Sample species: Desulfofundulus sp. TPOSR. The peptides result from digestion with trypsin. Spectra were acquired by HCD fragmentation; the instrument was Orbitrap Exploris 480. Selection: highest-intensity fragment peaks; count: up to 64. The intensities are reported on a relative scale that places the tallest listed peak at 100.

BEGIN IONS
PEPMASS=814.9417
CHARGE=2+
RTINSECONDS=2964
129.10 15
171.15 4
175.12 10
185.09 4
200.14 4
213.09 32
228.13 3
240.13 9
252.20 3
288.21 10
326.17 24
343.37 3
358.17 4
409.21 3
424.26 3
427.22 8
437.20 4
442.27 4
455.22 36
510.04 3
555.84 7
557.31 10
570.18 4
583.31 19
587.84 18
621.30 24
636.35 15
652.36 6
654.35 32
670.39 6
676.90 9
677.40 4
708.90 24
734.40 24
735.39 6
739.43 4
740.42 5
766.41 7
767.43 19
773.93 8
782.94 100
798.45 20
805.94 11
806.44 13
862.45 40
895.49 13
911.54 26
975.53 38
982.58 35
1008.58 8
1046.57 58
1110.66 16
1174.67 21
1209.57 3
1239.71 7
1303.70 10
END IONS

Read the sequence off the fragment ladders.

Neutral precursor mass: 1627.869 Da, from m/z 814.9417 at charge 2+.

y-ion series, C-terminus onward, starting at 19.018 (water plus a proton):
y1 175.12: +156.10 = R
y2 288.21: +113.09 = L/I
y ion 621.30: +333.09 = an unassigned stretch
y ion 734.40: +113.10 = L/I
y ion 862.45: +128.05 = Q
y ion 975.53: +113.08 = L/I
y ion 1046.57: +71.04 = A
y ion 1174.67: +128.10 = K
y ion 1303.70: +129.03 = E
Delta (MH+ - last y): 325.18 = an unassigned stretch

b series from the N-terminal end, starting value H+ (1.007):
b2 213.09: +212.08 = a gap that fits D + P (order open)
b3 326.17: +113.08 = L/I
b4 455.22: +129.05 = E
b5 583.31: +128.09 = K
b6 654.35: +71.04 = A
b7 767.43: +113.08 = L/I
b8 895.49: +128.06 = Q
b9 1008.58: +113.09 = L/I

These singly charged ions give only part of the sequence: {212.08}LEKALQL{333.09}LR. L stands for leucine or isoleucine, which have the same mass.

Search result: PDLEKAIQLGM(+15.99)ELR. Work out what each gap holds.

212.08 Da is PD, whose residues add up to 212.080.
333.09 Da is GM(+15.99)E, whose residues add up to 333.099.
The peptide's calculated mass is 1627.860 Da.

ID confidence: 0.99
What each peak is: parent-CH4SO^2 782.94, y9 1046.57, y7 862.45, y8 975.53, b4 455.22, y9-CH4SO 982.58, b2 213.09, b6 654.35, y8-CH4SO 911.54, y6 734.40, y5 621.30, y12^2 708.90, b3 326.17, y10 1174.67, y7-CH4SO 798.45, b7 767.43, b5 583.31, y10^2 587.84, b8 895.49, parent-H2O^2 iso1 806.44, parent-H2O^2 805.94, y11 1303.70, y1 175.12, y5-CH4SO 557.31, y2 288.21, y12-CH4SO^2 676.90, a4 427.22, b9 1008.58, y13^2 766.41, y10-CH4SO^2 555.84, y11-CH4SO 1239.71, y11^2 652.36, y6-CH4SO 670.39, internal LEKA 442.27, a7 739.43, internal KA 200.14, b4-H2O 437.20, internal DLE 358.17, a2 185.09